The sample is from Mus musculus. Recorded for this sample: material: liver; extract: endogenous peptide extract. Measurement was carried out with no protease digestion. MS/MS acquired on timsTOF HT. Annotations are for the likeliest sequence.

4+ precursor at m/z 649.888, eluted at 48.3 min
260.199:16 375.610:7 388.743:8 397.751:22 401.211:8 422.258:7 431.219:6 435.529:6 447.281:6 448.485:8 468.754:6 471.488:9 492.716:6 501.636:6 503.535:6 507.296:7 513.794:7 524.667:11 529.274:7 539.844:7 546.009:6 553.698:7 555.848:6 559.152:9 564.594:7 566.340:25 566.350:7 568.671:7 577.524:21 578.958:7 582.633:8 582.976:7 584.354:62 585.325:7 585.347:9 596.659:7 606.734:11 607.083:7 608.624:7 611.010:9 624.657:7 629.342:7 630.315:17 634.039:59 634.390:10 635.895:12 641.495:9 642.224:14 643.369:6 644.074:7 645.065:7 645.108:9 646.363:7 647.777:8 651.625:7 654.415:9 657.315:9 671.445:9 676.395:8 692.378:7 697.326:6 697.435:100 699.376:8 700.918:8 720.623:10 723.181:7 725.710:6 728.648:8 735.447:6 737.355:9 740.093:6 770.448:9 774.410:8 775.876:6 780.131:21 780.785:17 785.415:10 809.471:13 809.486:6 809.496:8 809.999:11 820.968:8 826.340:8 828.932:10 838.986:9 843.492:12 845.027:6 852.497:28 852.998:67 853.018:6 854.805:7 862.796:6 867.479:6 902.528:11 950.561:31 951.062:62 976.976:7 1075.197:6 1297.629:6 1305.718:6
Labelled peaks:
ion	m/z
y2	260.199
b7-H2O++	388.743
b7++	397.751
b8++	447.281
b5-H2O	566.340
y14+++	568.671
b5	584.354
y16+++	634.039
y10++	635.895
b6	697.435
y12++	735.447
y14-H2O++	843.492
y14++	852.497
y16++	950.561
y16++ 13C	951.062
Sequence: NRLVTLPVSFAQLKNLKWLDLK (90%)
PTMs: none
Molecular formula: C122H202N32O30
Monoisotopic mass: 2595.5265 Da
Cleavages seen: 7 of 21
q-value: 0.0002
Order not shown by the fragments: N1-T5, S9-F10, A11-Q12, L13-D20, L21-K22